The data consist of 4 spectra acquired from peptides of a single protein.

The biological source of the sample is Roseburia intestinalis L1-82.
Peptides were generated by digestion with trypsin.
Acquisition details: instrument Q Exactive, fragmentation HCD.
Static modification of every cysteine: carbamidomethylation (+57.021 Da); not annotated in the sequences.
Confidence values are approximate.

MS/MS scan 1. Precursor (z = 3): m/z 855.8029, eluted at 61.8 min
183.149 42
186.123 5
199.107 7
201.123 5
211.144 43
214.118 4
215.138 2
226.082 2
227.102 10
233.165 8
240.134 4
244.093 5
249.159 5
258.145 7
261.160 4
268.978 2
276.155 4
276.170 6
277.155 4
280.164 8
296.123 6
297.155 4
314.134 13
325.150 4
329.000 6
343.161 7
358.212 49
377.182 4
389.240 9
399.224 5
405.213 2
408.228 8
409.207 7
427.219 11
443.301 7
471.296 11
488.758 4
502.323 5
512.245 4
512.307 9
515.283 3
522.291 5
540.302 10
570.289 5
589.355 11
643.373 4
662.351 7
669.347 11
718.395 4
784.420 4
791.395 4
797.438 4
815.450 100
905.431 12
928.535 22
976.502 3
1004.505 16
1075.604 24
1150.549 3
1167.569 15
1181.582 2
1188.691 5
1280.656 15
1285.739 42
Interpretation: FKETGVENVYLPLFIPESLLEK
Confidence in the match: confident
Runners-up: none found
Marked peaks:
183.149 42 int LP-CO
186.123 5 int NV-CO
199.107 7 int PE-CO
201.123 5 int SL
211.144 43 int LP
214.118 4 int NV
215.138 2 n/a
226.082 2 int EN-H2O
227.102 10 int PE
233.165 8 int LF-CO
240.134 4 n/a
244.093 5 int EN
249.159 5 int YL-CO
258.145 7 y2-H2O
261.160 4 int LF
268.978 2 n/a
276.155 4 y2
276.170 6 b2
277.155 4 int YL
280.164 8 n/a
296.123 6 int PES-H2O
297.155 4 n/a
314.134 13 int PES
325.150 4 int VEN-H2O
329.000 6 n/a
343.161 7 int VEN
358.212 49 int PLF
377.182 4 int NVY
389.240 9 y3
399.224 5 y7-H2O(2+)
405.213 2 b3
408.228 8 y7(2+)
409.207 7 n/a
427.219 11 int IPES
443.301 7 n/a
471.296 11 int LPLF
488.758 4 n/a
502.323 5 y4
512.245 4 n/a
512.307 9 n/a
515.283 3 n/a
522.291 5 n/a
540.302 10 int PESLL
570.289 5 n/a
589.355 11 y5
643.373 4 y11(2+)
662.351 7 b6
669.347 11 int PESLLE
718.395 4 y6
784.420 4 n/a
791.395 4 b7
797.438 4 y7-H2O
815.450 100 y7
905.431 12 b8
928.535 22 y8
976.502 3 n/a
1004.505 16 b9
1075.604 24 y9
1150.549 3 b10-NH3
1167.569 15 b10
1181.582 2 n/a
1188.691 5 y10
1280.656 15 b11
1285.739 42 y11

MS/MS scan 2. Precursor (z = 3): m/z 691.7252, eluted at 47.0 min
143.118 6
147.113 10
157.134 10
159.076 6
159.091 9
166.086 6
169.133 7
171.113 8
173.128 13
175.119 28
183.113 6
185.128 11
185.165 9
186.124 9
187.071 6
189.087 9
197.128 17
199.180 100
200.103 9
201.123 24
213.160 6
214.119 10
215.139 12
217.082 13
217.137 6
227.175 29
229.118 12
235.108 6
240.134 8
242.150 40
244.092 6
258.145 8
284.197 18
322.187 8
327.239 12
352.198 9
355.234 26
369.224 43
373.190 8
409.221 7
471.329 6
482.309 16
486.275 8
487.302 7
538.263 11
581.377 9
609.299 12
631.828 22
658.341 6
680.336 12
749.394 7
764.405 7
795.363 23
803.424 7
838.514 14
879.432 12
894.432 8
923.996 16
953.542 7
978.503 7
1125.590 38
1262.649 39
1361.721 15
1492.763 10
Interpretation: LIGAIIMVHGDDSGLVLPPR
Confidence in the match: confident
Runners-up: none found
Marked peaks:
143.118 6 int IG-CO
147.113 10 n/a
157.134 10 int AI-CO
159.076 6 n/a
159.091 9 n/a
166.086 6 n/a
169.133 7 n/a
171.113 8 int IG
173.128 13 n/a
175.119 28 y1
183.113 6 n/a
185.128 11 int AI
185.165 9 int LV-CO
186.124 9 n/a
187.071 6 n/a
189.087 9 n/a
197.128 17 n/a
199.180 100 a2
200.103 9 n/a
201.123 24 n/a
213.160 6 int LV
214.119 10 n/a
215.139 12 n/a
217.082 13 n/a
217.137 6 n/a
227.175 29 b2
229.118 12 n/a
235.108 6 n/a
240.134 8 int SGL-H2O
242.150 40 int IGA
244.092 6 n/a
258.145 8 int SGL
284.197 18 b3
322.187 8 n/a
327.239 12 a4
352.198 9 y3-NH3
355.234 26 b4
369.224 43 y3
373.190 8 n/a
409.221 7 n/a
471.329 6 n/a
482.309 16 y4
486.275 8 n/a
487.302 7 n/a
538.263 11 n/a
581.377 9 y5
609.299 12 n/a
631.828 22 y12(2+)
658.341 6 n/a
680.336 12 n/a
749.394 7 n/a
764.405 7 n/a
795.363 23 n/a
803.424 7 y15(2+)
838.514 14 y8
879.432 12 n/a
894.432 8 n/a
923.996 16 y18(2+)
953.542 7 y9
978.503 7 n/a
1125.590 38 y11
1262.649 39 y12
1361.721 15 y13
1492.763 10 n/a

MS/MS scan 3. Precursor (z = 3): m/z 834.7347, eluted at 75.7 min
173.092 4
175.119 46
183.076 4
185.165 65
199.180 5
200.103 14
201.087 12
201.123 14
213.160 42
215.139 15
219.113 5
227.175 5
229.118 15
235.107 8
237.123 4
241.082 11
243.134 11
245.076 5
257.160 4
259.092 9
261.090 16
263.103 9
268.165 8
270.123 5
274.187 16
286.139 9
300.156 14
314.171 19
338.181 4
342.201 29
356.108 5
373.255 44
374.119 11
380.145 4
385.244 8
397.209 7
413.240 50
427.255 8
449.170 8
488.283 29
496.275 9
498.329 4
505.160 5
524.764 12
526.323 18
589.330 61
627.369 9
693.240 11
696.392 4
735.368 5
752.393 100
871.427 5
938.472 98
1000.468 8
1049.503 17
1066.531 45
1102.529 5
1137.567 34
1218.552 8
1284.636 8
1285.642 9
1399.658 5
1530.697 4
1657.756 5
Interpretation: LVEAITSMEEDFAQWYTDVVR
Confidence in the match: confident
Runners-up: none found
Marked peaks:
173.092 4 int EA-CO
175.119 46 y1
183.076 4 int EA-H2O
185.165 65 a2
199.180 5 n/a
200.103 14 int AQ
201.087 12 int EA
201.123 14 int VE-CO
213.160 42 b2
215.139 15 int IT
219.113 5 int FA
227.175 5 n/a
229.118 15 int VE
235.107 8 int DF-CO
237.123 4 n/a
241.082 11 int EE-H2O
243.134 11 n/a
245.076 5 int ED
257.160 4 y2-NH3
259.092 9 int EE
261.090 16 int ME
263.103 9 int DF
268.165 8 n/a
270.123 5 n/a
274.187 16 y2
286.139 9 n/a
300.156 14 int VEA
314.171 19 int EAI
338.181 4 n/a
342.201 29 b3
356.108 5 int EED-H2O
373.255 44 y3
374.119 11 int EED
380.145 4 int YTD
385.244 8 a4
397.209 7 n/a
413.240 50 b4
427.255 8 n/a
449.170 8 int TSME
488.283 29 y4
496.275 9 n/a
498.329 4 a5
505.160 5 int MEED
524.764 12 y8-H2O(2+)
526.323 18 b5
589.330 61 y5
627.369 9 b6
693.240 11 n/a
696.392 4 b7-H2O
735.368 5 y6-NH3
752.393 100 y6
871.427 5 n/a
938.472 98 y7
1000.468 8 n/a
1049.503 17 y8-NH3
1066.531 45 y8
1102.529 5 n/a
1137.567 34 y9
1218.552 8 b11
1284.636 8 y10
1285.642 9 y10+i
1399.658 5 y11
1530.697 4 n/a
1657.756 5 y13

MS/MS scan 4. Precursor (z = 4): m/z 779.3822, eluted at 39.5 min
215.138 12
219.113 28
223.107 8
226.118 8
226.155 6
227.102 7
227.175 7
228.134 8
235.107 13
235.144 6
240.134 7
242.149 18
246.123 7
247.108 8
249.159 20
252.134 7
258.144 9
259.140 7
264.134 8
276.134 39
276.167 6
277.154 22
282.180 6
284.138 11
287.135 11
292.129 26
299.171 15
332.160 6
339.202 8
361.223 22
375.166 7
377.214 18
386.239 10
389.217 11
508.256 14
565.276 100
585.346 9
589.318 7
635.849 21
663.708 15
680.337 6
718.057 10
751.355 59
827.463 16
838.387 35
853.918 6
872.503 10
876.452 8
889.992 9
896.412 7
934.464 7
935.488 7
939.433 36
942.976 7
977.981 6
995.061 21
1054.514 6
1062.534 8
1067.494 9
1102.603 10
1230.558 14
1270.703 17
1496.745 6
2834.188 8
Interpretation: AFGIQYTDKDNKLQYVYQTSWGMTTR
Confidence in the match: confident
Runners-up: none found
Marked peaks:
215.138 12 n/a
219.113 28 b2
223.107 8 n/a
226.118 8 n/a
226.155 6 n/a
227.102 7 n/a
227.175 7 n/a
228.134 8 n/a
235.107 13 n/a
235.144 6 n/a
240.134 7 n/a
242.149 18 int IQ
246.123 7 n/a
247.108 8 n/a
249.159 20 n/a
252.134 7 n/a
258.144 9 n/a
259.140 7 y2-NH3
264.134 8 int QY-CO
276.134 39 b3
276.167 6 y2
277.154 22 n/a
282.180 6 n/a
284.138 11 n/a
287.135 11 n/a
292.129 26 int QY
299.171 15 int GIQ
332.160 6 n/a
339.202 8 n/a
361.223 22 a4
375.166 7 int TSW
377.214 18 y3
386.239 10 n/a
389.217 11 b4
508.256 14 y4
565.276 100 y5
585.346 9 n/a
589.318 7 n/a
635.849 21 n/a
663.708 15 n/a
680.337 6 b6
718.057 10 n/a
751.355 59 y6
827.463 16 n/a
838.387 35 y7
853.918 6 n/a
872.503 10 n/a
876.452 8 n/a
889.992 9 n/a
896.412 7 b8
934.464 7 b16-NH3(2+)
935.488 7 n/a
939.433 36 y8
942.976 7 b16(2+)
977.981 6 n/a
995.061 21 n/a
1054.514 6 n/a
1062.534 8 n/a
1067.494 9 y9
1102.603 10 n/a
1230.558 14 y10
1270.703 17 n/a
1496.745 6 n/a
2834.188 8 n/a
Another precursor seems to contribute: ANTPATEALVAELEK/2 at m/z 778.91, with b3 287.135, y5 589.318, y8 872.503, y10 1102.603

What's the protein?
Proline--tRNA ligase (proS, C7G8E6).

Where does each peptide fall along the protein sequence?
LVEAITSMEEDFAQWYTDVVR (7-27), FKETGVENVYLPLFIPESLLEK (62-83), AFGIQYTDKDNKLQYVYQTSWGMTTR (243-268), LIGAIIMVHGDDSGLVLPPR (269-288).

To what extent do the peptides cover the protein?
They cover 89 of 479 residues (19%).